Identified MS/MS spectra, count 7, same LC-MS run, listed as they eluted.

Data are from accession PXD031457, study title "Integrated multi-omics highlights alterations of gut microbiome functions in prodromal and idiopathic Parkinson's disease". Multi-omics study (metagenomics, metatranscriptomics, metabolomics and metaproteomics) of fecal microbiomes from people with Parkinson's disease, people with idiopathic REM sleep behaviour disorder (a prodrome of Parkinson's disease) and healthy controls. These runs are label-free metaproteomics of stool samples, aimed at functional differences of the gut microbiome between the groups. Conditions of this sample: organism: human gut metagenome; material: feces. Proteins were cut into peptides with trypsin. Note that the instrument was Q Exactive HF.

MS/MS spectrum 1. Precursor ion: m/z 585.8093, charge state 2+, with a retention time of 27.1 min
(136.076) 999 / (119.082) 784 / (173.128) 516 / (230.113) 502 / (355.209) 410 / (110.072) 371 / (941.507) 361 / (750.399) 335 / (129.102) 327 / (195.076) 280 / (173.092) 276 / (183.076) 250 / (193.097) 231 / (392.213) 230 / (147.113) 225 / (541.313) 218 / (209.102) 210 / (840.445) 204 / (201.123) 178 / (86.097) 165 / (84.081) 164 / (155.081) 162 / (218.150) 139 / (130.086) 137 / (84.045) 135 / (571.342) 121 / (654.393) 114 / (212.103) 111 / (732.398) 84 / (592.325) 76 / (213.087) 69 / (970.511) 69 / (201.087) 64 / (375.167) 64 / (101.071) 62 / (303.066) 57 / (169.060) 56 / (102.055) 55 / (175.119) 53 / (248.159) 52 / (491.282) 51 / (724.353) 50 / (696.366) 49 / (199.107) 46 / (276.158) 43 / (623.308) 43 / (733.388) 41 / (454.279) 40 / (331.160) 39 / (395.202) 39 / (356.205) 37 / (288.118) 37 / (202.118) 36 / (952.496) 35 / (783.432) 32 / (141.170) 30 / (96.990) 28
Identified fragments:
  84.05 imm(E-H2O)
  84.08 imm(K-NH3)
  86.10 imm(L/I)
  101.07 imm(Q)
  102.06 imm(E)
  110.07 imm(H)
  129.10 y1-H2O
  130.09 y1-NH3
  147.11 y1
  201.12 y2-NH3
  202.12 a2
  212.10 b2-H2O
  213.09 b2-NH3
  218.15 y2
  230.11 b2
  288.12 int. TGE
  331.16 b3
  355.21 y3
  395.20 int. SVHA
  454.28 y4
  541.31 y5
  654.39 y6
  783.43 y7
  840.45 y8
  941.51 y9
Proposed sequence: TQTGEISVHAK (99%)

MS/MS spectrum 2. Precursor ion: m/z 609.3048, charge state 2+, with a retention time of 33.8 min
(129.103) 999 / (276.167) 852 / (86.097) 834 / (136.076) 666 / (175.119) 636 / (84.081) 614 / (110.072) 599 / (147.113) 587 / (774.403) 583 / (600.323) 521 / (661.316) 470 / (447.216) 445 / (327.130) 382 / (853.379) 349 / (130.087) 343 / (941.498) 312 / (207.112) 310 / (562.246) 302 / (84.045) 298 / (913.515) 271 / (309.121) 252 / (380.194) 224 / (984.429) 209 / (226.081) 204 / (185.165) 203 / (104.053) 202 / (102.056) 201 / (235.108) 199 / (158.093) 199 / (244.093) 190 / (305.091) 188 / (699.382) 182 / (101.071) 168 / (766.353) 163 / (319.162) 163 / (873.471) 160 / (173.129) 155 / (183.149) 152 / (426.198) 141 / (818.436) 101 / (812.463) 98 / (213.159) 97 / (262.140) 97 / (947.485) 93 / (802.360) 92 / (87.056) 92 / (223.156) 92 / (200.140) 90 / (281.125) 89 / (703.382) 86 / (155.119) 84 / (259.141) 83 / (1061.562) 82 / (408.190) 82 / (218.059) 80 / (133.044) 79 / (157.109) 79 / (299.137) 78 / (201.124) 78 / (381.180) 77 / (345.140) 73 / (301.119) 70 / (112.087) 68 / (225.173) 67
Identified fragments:
  84.05 imm(E-H2O)
  84.08 imm(K-NH3)
  86.10 imm(L/I)
  87.06 imm(N)
  102.06 a1
  129.10 y1-H2O
  130.09 y1-NH3
  147.11 y1
  226.08 b2-H2O
  244.09 b2
  262.14 y2
  319.16 y3
  327.13 b3-H2O
  345.14 b3
  426.20 b4-H2O
  447.22 y5
  562.25 y6
  661.32 y7
  774.40 y8
  873.47 y9
Proposed sequence: ENTVIVDGAGDK (99%)
Probable second peptide in the scan: RIEAATGIETR [z=2] - y1 175.12, y2 276.17, b7 699.38, b8 812.46, y8 818.44, y9 947.49

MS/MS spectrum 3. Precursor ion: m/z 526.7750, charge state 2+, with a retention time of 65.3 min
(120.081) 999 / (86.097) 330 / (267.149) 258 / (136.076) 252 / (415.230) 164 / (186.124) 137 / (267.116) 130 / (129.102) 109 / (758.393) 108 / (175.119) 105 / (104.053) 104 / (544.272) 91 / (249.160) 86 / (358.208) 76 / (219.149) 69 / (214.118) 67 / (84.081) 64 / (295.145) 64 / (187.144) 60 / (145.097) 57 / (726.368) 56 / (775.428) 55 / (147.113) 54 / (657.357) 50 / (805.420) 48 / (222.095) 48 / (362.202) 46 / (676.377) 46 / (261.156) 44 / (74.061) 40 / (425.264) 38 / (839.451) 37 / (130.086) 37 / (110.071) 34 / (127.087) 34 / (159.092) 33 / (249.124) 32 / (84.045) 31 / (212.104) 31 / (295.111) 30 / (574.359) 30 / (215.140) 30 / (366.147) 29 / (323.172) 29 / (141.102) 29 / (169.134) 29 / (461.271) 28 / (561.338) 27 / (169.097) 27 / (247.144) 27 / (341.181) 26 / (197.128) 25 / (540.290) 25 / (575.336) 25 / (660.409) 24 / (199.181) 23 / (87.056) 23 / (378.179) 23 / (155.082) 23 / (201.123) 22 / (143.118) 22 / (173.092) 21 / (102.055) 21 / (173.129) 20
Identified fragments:
  74.06 imm(T)
  84.05 imm(E-H2O)
  84.08 imm(K-NH3)
  86.10 imm(L/I)
  87.06 imm(N)
  102.06 imm(E)
  120.08 imm(F)
  127.09 int. GP-CO
  129.10 y1-H2O
  130.09 y1-NH3
  147.11 y1
  155.08 int. GP
  187.14 int. TI-CO
  197.13 int. TI-H2O
  212.10 int. PN
  215.14 int. TI
  249.12 int. FT
  261.16 y2
  267.15 a2
  295.15 b2
  341.18 y3-NH3
  358.21 y3
  378.18 b3-H2O
  415.23 y4
  544.27 y5
  657.36 y6
Proposed sequence: FFTIEGPNK (99%)

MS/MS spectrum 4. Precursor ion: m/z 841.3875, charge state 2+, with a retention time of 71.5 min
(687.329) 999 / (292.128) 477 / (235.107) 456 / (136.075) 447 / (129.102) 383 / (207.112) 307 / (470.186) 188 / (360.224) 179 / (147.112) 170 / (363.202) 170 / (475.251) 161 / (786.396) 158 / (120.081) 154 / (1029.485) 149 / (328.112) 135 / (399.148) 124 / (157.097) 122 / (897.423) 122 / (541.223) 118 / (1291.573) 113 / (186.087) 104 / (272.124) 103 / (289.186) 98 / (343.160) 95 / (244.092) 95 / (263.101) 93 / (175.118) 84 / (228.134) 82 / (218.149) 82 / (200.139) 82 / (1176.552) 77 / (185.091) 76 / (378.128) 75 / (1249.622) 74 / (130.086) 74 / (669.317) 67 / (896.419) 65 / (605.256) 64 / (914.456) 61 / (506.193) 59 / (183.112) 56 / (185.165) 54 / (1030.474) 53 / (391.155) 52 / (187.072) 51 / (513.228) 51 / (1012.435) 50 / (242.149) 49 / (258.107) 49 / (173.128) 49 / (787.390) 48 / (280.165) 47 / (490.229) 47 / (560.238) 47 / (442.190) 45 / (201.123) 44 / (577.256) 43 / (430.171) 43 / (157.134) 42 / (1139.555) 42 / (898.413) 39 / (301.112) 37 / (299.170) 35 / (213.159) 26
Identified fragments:
  120.08 imm(F)
  129.10 y1-H2O
  130.09 y1-NH3
  136.08 imm(Y)
  147.11 y1
  157.10 int. GV
  187.07 int. DA
  200.14 y2-H2O
  201.12 y2-NH3
  207.11 a2
  218.15 y2
  228.13 int. QV
  235.11 b2
  244.09 int. DQ
  258.11 int. DAA
  263.10 int. DF
  272.12 int. GVD
  289.19 y3
  292.13 b3
  328.11 int. PDD
  343.16 int. DQV
  360.22 y4
  378.13 int. DFD
  399.15 int. PDDA
  470.19 int. PDDAA
  475.25 y5
  490.23 int. FDQV
  541.22 int. PDDAAA
  669.32 y7-H2O
  687.33 y7
  786.40 y8
  897.42 y9-NH3
  914.46 y9
  1029.49 y10
  1176.55 y11
  1291.57 y12
Proposed sequence: YAGVDFDQVPDDAAAK (99%)

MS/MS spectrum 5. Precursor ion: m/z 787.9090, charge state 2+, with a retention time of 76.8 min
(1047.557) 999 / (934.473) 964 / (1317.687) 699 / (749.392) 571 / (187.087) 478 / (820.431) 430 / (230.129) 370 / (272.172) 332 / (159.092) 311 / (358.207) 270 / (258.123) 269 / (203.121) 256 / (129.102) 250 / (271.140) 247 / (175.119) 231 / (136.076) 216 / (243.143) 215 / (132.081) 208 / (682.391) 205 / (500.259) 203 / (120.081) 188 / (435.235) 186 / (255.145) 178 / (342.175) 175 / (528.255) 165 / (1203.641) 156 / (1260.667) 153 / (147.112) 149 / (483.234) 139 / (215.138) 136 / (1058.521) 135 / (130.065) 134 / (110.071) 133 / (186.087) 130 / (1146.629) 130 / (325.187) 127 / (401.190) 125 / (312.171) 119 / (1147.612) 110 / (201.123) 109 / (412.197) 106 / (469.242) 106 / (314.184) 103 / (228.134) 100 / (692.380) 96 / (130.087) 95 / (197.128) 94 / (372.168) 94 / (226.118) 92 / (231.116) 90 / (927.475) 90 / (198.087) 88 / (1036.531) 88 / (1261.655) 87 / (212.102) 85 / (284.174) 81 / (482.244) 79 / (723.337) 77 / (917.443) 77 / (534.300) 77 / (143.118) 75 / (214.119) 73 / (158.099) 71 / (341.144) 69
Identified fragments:
  136.08 imm(Y)
  159.09 imm(W)
  175.12 y1
  186.09 int. NA
  201.12 int. TV
  214.12 int. GGV
  228.13 int. IN
  230.13 a2
  255.15 y2-NH3
  258.12 b2
  271.14 int. GGGV
  272.17 y2
  372.17 b4
  435.24 y3
  500.26 a6
  528.26 b6
  534.30 y4
  692.38 y6
  749.39 y7
  820.43 y8
  917.44 y9-NH3
  934.47 y9
  1047.56 y10
  1146.63 y11
  1203.64 y12
  1260.67 y13
  1317.69 y14
Proposed sequence: AWGGGVINAGGTVYPR (99%)

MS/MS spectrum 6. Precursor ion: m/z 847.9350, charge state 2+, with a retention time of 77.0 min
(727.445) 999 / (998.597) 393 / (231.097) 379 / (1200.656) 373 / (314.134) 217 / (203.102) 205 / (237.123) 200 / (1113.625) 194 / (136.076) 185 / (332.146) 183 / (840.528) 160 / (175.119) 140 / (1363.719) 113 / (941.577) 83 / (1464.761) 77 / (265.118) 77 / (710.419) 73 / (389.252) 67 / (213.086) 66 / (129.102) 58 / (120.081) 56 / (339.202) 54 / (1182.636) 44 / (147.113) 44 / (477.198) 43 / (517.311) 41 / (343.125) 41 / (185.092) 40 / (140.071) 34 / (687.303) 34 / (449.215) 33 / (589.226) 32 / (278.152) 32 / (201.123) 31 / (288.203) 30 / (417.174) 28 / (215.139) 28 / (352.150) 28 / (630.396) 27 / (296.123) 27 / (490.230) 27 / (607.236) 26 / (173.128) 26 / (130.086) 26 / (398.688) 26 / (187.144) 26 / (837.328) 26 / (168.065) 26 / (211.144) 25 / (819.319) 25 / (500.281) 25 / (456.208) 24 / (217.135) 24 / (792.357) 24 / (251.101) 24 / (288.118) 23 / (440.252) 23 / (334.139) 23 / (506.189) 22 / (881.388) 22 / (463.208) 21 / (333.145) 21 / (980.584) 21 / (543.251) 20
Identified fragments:
  136.08 imm(Y)
  175.12 y1
  187.14 int. TI-CO
  203.10 a2
  211.14 int. IP
  213.09 b2-H2O
  215.14 int. TI
  231.10 b2
  237.12 int. TY-CO
  251.10 int. YS
  265.12 int. TY
  288.20 y2
  314.13 b3-H2O
  332.15 b3
  334.14 int. TYS-H2O
  339.20 int. PLQ
  352.15 int. TYS
  389.25 y3
  440.25 int. PLQT
  477.20 b4-H2O
  500.28 y4-NH3
  517.31 y4
  630.40 y5
  710.42 y6-NH3
  727.45 y6
  837.33 b8-H2O
  840.53 y7
  941.58 y8
  980.58 y9-H2O
  998.60 y9
  1113.63 y10
  1182.64 y11-H2O
  1200.66 y11
  1363.72 y12
  1464.76 y13
Proposed sequence: TETYSDGTIPLQTLR (99%)

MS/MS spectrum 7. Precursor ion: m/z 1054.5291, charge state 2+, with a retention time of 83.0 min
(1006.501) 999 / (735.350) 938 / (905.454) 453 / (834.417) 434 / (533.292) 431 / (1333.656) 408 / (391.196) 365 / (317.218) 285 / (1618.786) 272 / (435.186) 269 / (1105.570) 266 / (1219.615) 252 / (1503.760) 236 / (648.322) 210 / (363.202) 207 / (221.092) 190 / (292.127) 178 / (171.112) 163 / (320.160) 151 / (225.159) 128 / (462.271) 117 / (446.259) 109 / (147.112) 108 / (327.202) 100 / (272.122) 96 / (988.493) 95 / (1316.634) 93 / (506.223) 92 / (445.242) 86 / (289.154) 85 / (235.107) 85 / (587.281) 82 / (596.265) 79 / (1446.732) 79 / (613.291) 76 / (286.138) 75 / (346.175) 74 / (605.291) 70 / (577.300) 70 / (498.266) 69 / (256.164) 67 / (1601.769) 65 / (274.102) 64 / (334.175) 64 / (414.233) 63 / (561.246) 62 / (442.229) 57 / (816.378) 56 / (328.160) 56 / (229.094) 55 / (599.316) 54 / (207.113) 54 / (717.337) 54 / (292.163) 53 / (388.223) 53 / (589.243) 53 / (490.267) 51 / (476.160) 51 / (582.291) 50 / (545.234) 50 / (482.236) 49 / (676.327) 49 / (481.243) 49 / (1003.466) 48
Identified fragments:
  147.11 y1
  171.11 b2
  207.11 int. AY-CO
  221.09 int. YG
  229.09 int. NN
  235.11 int. AY
  272.12 int. GVD
  274.10 int. SEG
  286.14 int. DGL
  292.13 int. AYG
  317.22 y3
  320.16 int. YGV
  328.16 int. NNV
  334.18 b3
  363.20 a4
  391.20 b4
  435.19 int. YGVD
  446.26 y4
  462.27 a5
  490.27 b5
  533.29 y5
  577.30 a6
  587.28 b6-H2O
  605.29 b6
  648.32 y6
  717.34 y7-H2O
  735.35 y7
  834.42 y8
  905.45 y9
  988.49 y10-H2O
  1006.50 y10
  1105.57 y11
  1219.62 y12
  1316.63 y13-NH3
  1333.66 y13
  1446.73 y14
  1503.76 y15
  1601.77 y16-NH3
  1618.79 y16
Proposed sequence: VAYGVDGLNNVTAVSDSEGIK (99%)